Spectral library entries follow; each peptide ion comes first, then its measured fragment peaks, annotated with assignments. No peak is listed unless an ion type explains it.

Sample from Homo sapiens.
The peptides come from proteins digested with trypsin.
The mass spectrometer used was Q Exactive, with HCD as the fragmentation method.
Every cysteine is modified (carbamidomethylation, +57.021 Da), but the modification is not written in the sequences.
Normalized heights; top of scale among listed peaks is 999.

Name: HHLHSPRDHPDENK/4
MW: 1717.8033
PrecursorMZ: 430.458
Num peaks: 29
110.071 999 immonium H
129.102 265 y1-H2O
130.086 105 y1-NH3
147.113 96 y1
213.086 70 internal PD
223.155 114 internal HL-CO
244.129 45 y2-NH3
251.150 184 internal HL
261.155 102 y2
263.137 50 b4++
275.125 195 b2
301.642 346 y5++
327.498 52 b8+++
342.129 77 internal PDE
370.198 149 b3-H2O
372.188 53 y3-H2O
388.208 48 b3
390.197 48 y3
443.877 122 b11+++
456.171 45 internal PDEN
482.234 50 y12+++
486.891 45 b12+++
490.743 217 b8++
505.225 141 y4
550.266 58 b9-H2O++
559.272 204 b9++
597.776 73 y10++
602.280 76 y5
980.477 52 b8
Confidence: secure, 99%

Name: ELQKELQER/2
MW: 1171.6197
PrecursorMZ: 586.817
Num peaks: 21
101.071 286 immonium Q
175.119 233 y1
215.139 519 a2
225.123 166 b2-H2O
242.149 96 internal LQ
243.134 96 b2
304.161 99 y2
353.181 132 b3-H2O
401.724 169 y6++
432.220 183 y3
456.747 350 y7-H2O++
457.241 382 y7-NH3++
465.752 113 y7++
522.295 179 y8++
545.303 461 y4
577.811 985 precursor-H2O++
610.318 95 b5-H2O
674.345 936 y5
802.439 999 y6
913.474 136 y7-NH3
930.497 497 y7
Confidence: secure, 99%

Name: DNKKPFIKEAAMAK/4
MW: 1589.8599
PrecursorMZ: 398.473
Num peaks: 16
102.055 53 immonium E
104.053 97 immonium M
120.081 83 immonium F
129.102 999 y1-H2O
130.086 219 y1-NH3
147.113 248 y1
200.139 60 y2-H2O
218.150 251 y2
349.190 165 y3
420.227 119 y4
491.264 103 y5
553.309 82 y10++
620.306 110 y6
621.845 51 b11++
748.403 90 y7
843.469 50 b7
Confidence: secure, 99%

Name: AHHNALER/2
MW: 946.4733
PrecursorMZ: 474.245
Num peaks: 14
110.071 583 immonium H
158.092 39 y1-NH3
175.119 206 y1
181.108 197 a2
209.103 640 b2
252.108 45 internal HN
328.151 103 b3-H2O
346.160 72 b3
370.196 240 y6++
438.725 135 y7++
488.281 124 y4
602.325 446 y5
722.358 40 y6-NH3
739.383 999 y6
Confidence: secure, 99%

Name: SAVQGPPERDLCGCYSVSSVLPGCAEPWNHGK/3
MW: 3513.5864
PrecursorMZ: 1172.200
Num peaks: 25
136.075 42 immonium Y
228.134 62 internal VQ
258.145 66 b3
341.194 40 y3
443.225 47 b5
455.235 39 y4
515.191 92 internal PGCAE
626.779 266 y11++
683.320 125 y12++
721.345 44 y6-NH3
738.367 381 y6
867.410 49 y7
1037.499 51 b10
1098.479 43 y9
1150.586 183 b11
1155.495 94 y10
1234.537 40 y11-H2O
1235.529 106 y11-NH3
1252.551 999 y11
1365.633 280 y12
1464.707 54 y13
1551.738 51 y14
1552.744 60 y14 isotope
1638.768 93 y15
1639.771 104 y15 isotope
Confidence: secure, 99%

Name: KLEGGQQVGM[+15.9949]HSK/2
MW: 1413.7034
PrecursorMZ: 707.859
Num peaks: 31
101.108 58 a1
110.071 111 immonium H
129.102 494 y1-H2O
234.145 119 y2
242.186 82 b2
353.218 60 b3-H2O
371.203 107 y3
371.229 104 b3
511.262 100 y5-CH4SO
575.260 168 y5
578.263 57 y11-H2O++
587.269 69 y11++
591.290 56 b11++
610.330 52 y6-CH4SO
611.812 70 y12-CH4SO++
634.805 88 b12++
643.810 134 y12++
674.329 76 y6
675.858 999 precursor-CH4SO++
698.852 207 precursor-H2O++
741.388 46 b7
840.456 101 b8
980.494 199 y10-CH4SO
987.466 50 y9
1044.493 236 y10
1109.531 193 y11-CH4SO
1117.572 51 b11-CH4SO
1155.519 51 y11-H2O
1173.530 218 y11
1222.618 118 y12-CH4SO
1286.616 98 y12
Confidence: secure, 99%